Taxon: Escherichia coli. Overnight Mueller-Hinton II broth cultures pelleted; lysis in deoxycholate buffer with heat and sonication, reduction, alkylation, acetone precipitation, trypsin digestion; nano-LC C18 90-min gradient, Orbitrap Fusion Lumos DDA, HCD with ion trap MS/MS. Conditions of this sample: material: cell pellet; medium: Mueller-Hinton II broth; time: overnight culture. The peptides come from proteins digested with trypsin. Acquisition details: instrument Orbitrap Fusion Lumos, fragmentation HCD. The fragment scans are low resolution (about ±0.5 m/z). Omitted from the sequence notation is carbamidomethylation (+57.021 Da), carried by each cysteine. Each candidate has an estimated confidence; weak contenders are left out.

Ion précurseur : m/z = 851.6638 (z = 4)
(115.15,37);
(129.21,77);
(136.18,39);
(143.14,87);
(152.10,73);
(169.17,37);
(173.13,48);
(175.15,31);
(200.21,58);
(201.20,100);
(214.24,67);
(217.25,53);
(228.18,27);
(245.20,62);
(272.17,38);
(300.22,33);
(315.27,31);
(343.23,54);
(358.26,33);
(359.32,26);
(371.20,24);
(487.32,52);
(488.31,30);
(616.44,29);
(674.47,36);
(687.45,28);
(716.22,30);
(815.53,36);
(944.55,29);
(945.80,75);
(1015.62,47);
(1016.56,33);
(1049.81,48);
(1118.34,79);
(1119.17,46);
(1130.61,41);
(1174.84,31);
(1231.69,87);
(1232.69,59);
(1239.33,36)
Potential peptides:
1. AAAEVGAPFIEIHTGCYADAKTDAEQAQELAR 0.99
PTMs: only the fixed ones
Backbone bonds with an ion: 18 of 31
Source protein: Pyridoxine 5'-phosphate synthase (pdxJ, P0A795)
Residues: 143-174
Fragment matches: b2 143.14 | y11 1231.69 | y20 2+ 1118.34 | y25 3+ 945.80 | b3 214.24 | y11 13C 1232.69 | b4 343.23 | y19 2+ 1049.81 | y9 1015.62 | y10 1130.61 | imm(Y) 136.18 | a2 115.15 | y7 815.53 | y22 2+ 1239.33 | y9 13C 1016.56 | y21 2+ 1174.84 | y1 175.15 | y13 2+ 716.22 | y8 944.55 | y5 616.44 | y6 687.45 | y2-H2O 228.18 | y3 359.32